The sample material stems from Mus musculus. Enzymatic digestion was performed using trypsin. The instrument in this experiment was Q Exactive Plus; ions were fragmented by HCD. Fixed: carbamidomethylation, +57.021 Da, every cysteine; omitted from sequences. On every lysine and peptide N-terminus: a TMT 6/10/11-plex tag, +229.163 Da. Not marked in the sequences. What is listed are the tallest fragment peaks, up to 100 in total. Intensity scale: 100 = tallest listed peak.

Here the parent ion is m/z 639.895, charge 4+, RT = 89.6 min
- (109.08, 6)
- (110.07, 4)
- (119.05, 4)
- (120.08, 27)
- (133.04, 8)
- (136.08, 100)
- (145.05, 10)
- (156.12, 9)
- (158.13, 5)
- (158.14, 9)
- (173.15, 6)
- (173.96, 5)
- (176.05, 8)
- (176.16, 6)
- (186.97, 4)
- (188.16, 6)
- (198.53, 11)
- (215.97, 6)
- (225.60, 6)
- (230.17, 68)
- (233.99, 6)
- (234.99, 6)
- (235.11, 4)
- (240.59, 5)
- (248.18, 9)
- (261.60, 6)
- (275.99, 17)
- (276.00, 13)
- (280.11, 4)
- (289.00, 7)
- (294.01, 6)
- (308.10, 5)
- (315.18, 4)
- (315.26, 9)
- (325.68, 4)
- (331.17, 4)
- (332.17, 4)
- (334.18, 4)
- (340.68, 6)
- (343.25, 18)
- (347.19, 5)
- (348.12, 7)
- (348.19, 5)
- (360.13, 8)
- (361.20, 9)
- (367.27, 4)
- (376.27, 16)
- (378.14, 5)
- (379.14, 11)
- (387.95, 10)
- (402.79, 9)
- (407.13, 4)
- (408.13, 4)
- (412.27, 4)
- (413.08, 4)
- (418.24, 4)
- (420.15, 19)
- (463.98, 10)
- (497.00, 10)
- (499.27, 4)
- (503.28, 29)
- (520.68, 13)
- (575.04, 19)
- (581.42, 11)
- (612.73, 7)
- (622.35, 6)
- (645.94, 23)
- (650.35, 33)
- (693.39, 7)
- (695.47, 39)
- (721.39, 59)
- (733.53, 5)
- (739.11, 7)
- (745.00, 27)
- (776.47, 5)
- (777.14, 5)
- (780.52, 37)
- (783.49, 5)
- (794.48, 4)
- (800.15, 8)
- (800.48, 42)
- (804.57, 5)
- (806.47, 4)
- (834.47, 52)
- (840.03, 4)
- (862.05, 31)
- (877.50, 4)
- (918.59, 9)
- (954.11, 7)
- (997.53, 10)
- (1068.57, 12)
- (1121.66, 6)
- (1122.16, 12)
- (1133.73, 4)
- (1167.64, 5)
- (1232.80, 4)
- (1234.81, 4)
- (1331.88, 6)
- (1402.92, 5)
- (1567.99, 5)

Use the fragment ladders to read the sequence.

The precursor at m/z 639.895 with charge 4+ has a neutral mass of 2555.551 Da.

y ladder as read from the C-terminus, with water plus a proton (19.018) as the base:
y1 376.27: +357.25 = K(+229.16)
y2 733.53: +357.26 = K(+229.16)
y3 804.57: +71.04 = A
Remainder from the last y ion to MH+: 1751.99 = residues not identified by this step

b ladder, starting at 1.007 for a proton, read from the N-terminus:
b1 343.25: +342.24 = L/I with the terminal +229.16
b2 503.28: +160.03 = C(+57.02)
b3 650.35: +147.07 = F
b4 721.39: +71.04 = A
b5 834.47: +113.08 = L/I
b6 997.53: +163.06 = Y
b7 1068.57: +71.04 = A
b8 1167.64: +99.07 = V

Between the cleavages of b 1167.64 and y 804.57, by the precursor mass: 585.36 = residues not identified by this step

The steps fix LCFALYAV{585.36}AKK, where a mass stands for residues that they leave open. Each L may be isoleucine.

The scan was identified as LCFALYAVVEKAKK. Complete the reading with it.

- VEK[TMT6plex]: calculated 585.369, observed 585.36
Whole peptide: calculated 2555.568 Da, measured 2555.551.

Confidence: confident
Assigned peaks: {"imm(F)": 120.08, "imm(C(cam))": 133.04, "imm(Y)": 136.08, "intact tag": 230.17, "int YA": 235.11, "int CF-CO": 280.11, "int CF": 308.10, "a1": 315.26, "b1": 343.25, "int ALY": 348.19, "y2(2+)": 367.27, "y1": 376.27, "int CFA": 379.14, "y4(3+)": 387.95, "y3(2+)": 402.79, "y6(3+)": 463.98, "y7(3+)": 497.00, "b2": 503.28, "y8(3+)": 520.68, "y9(3+)": 575.04, "y4(2+)": 581.42, "y10(3+)": 612.73, "a3": 622.35, "y5(2+)": 645.94, "b3": 650.35, "a4": 693.39, "y6(2+)": 695.47, "b4": 721.39, "y2": 733.53, "y7(2+)": 745.00, "y8(2+)": 780.52, "y3": 804.57, "a5": 806.47, "b5": 834.47, "y9(2+)": 862.05, "y10(2+)": 918.59, "y11(2+)": 954.11, "b6": 997.53, "b7": 1068.57, "b8": 1167.64}